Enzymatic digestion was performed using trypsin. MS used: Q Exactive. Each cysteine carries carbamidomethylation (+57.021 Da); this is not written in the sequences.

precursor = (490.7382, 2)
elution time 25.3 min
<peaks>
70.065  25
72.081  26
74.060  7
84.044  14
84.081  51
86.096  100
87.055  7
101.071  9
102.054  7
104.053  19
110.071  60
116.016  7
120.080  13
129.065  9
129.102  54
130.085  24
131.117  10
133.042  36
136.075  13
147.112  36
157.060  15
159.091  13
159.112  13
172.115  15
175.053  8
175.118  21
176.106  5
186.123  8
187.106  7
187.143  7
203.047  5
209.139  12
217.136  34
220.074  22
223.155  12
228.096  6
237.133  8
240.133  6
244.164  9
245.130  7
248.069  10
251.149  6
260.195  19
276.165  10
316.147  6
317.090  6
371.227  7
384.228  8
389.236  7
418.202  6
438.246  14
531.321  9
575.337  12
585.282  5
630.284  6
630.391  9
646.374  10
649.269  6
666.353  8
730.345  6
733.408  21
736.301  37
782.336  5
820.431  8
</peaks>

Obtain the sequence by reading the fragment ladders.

With a charge of 2+, the precursor at m/z 490.7382 amounts to 979.462 Da as a neutral molecule.

Reading the y ions from the C-terminus, with water plus a proton (19.018) as the start:
y1 147.112: +128.094 = K
y2 260.195: +113.083 = L/I
y3 389.236: +129.041 = E
y5 575.337: +186.101 = a gap that may be S + V (this step gives no order)
y6 646.374: +71.037 = A
y7 733.408: +87.034 = S
y8 820.431: +87.023 = S
Step from the final y ion to the whole peptide (MH+): 160.04 = C(+57.02)

From these steps alone: CSSA<gap 186.101>ELK. Mass does not tell L from I, so L stands for either.

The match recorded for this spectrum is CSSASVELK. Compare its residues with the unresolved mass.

The gap of 186.101 is SV, calculated 186.100.
Peptide mass: 979.464 Da (calculated).

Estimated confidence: 99%
Labelled peaks: 72.081 immonium V, 84.044 immonium E-H2O, 84.081 immonium K-NH3, 86.096 immonium L/I, 102.054 immonium E, 129.102 y1-H2O, 130.085 y1-NH3, 133.042 a1, 147.112 y1, 220.074 a2, 248.069 b2, 260.195 y2, 316.147 int. SVE, 317.090 b3-H2O, 371.227 y3-H2O, 389.236 y3, 575.337 y5, 646.374 y6, 733.408 y7, 820.431 y8